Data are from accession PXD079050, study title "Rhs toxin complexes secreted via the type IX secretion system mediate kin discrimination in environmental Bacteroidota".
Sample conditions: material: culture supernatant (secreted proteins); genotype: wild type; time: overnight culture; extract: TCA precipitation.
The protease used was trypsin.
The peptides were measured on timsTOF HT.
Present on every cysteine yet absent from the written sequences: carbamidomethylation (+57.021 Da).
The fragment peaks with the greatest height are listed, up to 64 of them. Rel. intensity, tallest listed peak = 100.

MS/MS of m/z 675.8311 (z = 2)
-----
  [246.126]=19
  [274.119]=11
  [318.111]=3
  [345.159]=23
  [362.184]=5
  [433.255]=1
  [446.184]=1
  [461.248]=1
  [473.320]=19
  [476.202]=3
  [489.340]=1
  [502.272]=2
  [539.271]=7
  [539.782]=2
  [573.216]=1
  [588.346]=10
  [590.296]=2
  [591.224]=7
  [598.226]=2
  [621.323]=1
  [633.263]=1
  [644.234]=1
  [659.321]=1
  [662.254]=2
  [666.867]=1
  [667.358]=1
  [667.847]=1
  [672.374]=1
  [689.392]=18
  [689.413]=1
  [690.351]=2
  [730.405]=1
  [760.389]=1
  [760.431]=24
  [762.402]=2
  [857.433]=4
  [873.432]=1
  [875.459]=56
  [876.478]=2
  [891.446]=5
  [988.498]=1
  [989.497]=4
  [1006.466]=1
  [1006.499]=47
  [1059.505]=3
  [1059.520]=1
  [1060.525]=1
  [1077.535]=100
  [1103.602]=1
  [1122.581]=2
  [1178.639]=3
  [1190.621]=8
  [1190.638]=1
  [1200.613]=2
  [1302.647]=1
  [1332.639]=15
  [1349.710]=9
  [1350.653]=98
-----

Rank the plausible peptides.
CIAMDATDGLKR (0.99)

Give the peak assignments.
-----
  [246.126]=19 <a2>
  [274.119]=11 <b2>
  [318.111]=3 <AMD internal>
  [345.159]=23 <b3>
  [362.184]=5 <unassigned>
  [433.255]=1 <unassigned>
  [446.184]=1 <unassigned>
  [461.248]=1 <unassigned>
  [473.320]=19 <y4>
  [476.202]=3 <b4>
  [489.340]=1 <unassigned>
  [502.272]=2 <unassigned>
  [539.271]=7 <y10^2+>
  [539.782]=2 <unassigned>
  [573.216]=1 <b5-H2O>
  [588.346]=10 <y5>
  [590.296]=2 <unassigned>
  [591.224]=7 <b5>
  [598.226]=2 <unassigned>
  [621.323]=1 <unassigned>
  [633.263]=1 <unassigned>
  [644.234]=1 <unassigned>
  [659.321]=1 <unassigned>
  [662.254]=2 <unassigned>
  [666.867]=1 <unassigned>
  [667.358]=1 <unassigned>
  [667.847]=1 <unassigned>
  [672.374]=1 <y6-NH3>
  [689.392]=18 <y6>
  [689.413]=1 <unassigned>
  [690.351]=2 <unassigned>
  [730.405]=1 <unassigned>
  [760.389]=1 <unassigned>
  [760.431]=24 <y7>
  [762.402]=2 <unassigned>
  [857.433]=4 <unassigned>
  [873.432]=1 <unassigned>
  [875.459]=56 <y8>
  [876.478]=2 <unassigned>
  [891.446]=5 <unassigned>
  [988.498]=1 <y9-H2O>
  [989.497]=4 <unassigned>
  [1006.466]=1 <unassigned>
  [1006.499]=47 <y9>
  [1059.505]=3 <unassigned>
  [1059.520]=1 <y10-H2O>
  [1060.525]=1 <y10-H2O isotope>
  [1077.535]=100 <y10>
  [1103.602]=1 <unassigned>
  [1122.581]=2 <unassigned>
  [1178.639]=3 <unassigned>
  [1190.621]=8 <y11>
  [1190.638]=1 <unassigned>
  [1200.613]=2 <unassigned>
  [1302.647]=1 <unassigned>
  [1332.639]=15 <unassigned>
  [1349.710]=9 <unassigned>
  [1350.653]=98 <prec>
-----

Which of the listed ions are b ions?
b2, b3, b4 and b5.

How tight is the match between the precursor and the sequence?
The expected m/z is 675.8289, making the error +3.3 ppm.

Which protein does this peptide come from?
ATP synthase subunit beta (atpD, A0A3M7TGU0), residues 59 to 70.